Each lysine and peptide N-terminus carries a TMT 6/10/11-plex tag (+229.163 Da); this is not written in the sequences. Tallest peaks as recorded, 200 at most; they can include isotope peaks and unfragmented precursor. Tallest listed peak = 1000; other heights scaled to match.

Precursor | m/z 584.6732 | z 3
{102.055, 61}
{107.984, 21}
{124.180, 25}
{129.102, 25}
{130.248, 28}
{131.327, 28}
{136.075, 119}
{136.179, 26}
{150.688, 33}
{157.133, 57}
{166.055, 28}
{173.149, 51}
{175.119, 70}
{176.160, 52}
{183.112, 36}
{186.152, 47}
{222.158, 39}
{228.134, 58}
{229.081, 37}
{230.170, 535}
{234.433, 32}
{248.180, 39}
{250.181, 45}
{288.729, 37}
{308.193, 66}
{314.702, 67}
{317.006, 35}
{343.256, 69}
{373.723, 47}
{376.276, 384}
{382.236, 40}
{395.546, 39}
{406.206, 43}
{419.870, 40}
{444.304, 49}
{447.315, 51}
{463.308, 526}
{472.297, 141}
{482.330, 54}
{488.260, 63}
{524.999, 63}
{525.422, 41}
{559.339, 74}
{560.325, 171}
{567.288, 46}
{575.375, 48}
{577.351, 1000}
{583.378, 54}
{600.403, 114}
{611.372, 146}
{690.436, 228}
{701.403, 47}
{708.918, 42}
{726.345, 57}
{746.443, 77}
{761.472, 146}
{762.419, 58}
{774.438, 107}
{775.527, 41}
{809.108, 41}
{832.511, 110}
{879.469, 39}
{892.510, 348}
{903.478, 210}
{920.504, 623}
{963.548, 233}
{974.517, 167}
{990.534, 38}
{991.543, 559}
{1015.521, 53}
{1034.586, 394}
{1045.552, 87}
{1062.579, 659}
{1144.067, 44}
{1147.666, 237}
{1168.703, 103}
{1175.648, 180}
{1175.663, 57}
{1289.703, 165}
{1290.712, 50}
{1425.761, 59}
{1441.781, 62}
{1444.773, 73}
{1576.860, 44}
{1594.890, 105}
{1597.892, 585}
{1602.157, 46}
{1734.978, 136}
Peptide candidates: {"LREYEAALNSK": "99%"}
Molecular formula: C72[13C]8H132N18[15N]2O23
Monoisotopic mass: 1750.9983 Da
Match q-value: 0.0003
Peak assignments:
102.055: imm(E)
136.075: imm(Y)
228.134: internal LN
230.170: intact tag
250.181: b2 2+
314.702: b3 2+
343.256: b1
376.276: y1
463.308: y2
482.330: b2-NH3
559.339: y3-H2O
560.325: y3-NH3
577.351: y3
600.403: a3
611.372: b3-NH3
690.436: y4
761.472: y5
774.438: b4-NH3
832.511: y6
892.510: a5
903.478: b5-NH3
920.504: b5
963.548: a6
974.517: b6-NH3
991.543: b6
1034.586: a7
1045.552: b7-NH3
1062.579: b7
1147.666: a8
1175.663: b8
1289.703: b9
1290.712: b9 isotope

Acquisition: The biological source of the sample is Canis lupus familiaris. The sample: strain: MDCK-II. Proteins were proteolysed with trypsin. Spectra were acquired on Orbitrap Fusion Lumos.